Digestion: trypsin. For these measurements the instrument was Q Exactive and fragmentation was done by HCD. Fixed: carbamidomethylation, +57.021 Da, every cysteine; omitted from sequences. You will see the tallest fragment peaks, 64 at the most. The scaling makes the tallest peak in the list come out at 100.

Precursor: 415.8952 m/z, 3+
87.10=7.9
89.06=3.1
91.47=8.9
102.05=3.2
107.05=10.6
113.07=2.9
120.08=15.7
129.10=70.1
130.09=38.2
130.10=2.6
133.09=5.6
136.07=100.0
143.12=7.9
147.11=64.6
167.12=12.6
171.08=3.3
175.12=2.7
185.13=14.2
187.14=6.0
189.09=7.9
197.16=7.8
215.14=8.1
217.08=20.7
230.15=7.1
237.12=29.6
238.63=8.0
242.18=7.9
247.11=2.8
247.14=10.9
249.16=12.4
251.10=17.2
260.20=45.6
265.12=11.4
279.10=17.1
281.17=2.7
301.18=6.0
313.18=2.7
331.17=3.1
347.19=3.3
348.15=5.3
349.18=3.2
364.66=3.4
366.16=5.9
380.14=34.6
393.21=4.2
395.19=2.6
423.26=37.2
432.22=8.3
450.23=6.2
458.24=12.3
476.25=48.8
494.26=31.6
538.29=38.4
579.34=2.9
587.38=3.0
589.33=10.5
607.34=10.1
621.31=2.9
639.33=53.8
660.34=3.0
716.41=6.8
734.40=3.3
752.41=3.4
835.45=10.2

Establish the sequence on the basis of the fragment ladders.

The 3+ precursor at m/z 415.8952 corresponds to a neutral mass of 1244.664 Da.

y ions: C-terminus first, starting mass water plus a proton (19.018):
y1 147.11: +128.09 = K
y2 260.20: +113.09 = L/I
y3 423.26: +163.06 = Y
y4 538.29: +115.03 = D
y5 639.33: +101.04 = T
y6 752.41: +113.08 = L/I
Gap between the last y ion and the whole peptide (MH+): 493.26 = a gap of unknown composition

Series: b; read from: N-terminus; start: a proton (1.007):
b2 230.15: +229.14 = tentatively K + T, order unknown
b3 393.21: +163.06 = Y
b4 494.26: +101.05 = T
b5 607.34: +113.08 = L/I

These steps get as far as [229.14 Da]YTLTDYLK, leaving the gaps open. Read L as L or I.

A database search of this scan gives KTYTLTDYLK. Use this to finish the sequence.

The gap of 229.14 is KT, calculated 229.143.
Whole peptide: calculated 1244.665 Da, measured 1244.664.

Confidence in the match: firm
Assignments: 129.10 = y1-H2O, 130.09 = y1-NH3, 136.07 = immonium Y, 147.11 = y1, 187.14 = internal-TL-CO, 189.09 = internal-TD-CO, 215.14 = internal-TL, 217.08 = internal-TD, 230.15 = b2, 237.12 = internal-TY-CO, 238.63 = b4-H2O^2, 242.18 = y2-H2O, 247.11 = internal-TY-H2O, 251.10 = internal-DY-CO, 260.20 = y2, 265.12 = internal-TY, 279.10 = internal-DY, 348.15 = internal-TYT-H2O, 366.16 = internal-TYT, 380.14 = internal-TDY, 393.21 = b3, 423.26 = y3, 476.25 = b4-H2O, 494.26 = b4, 538.29 = y4, 579.34 = a5, 589.33 = b5-H2O, 607.34 = b5, 639.33 = y5, 734.40 = y6-H2O, 752.41 = y6, 835.45 = y7-H2O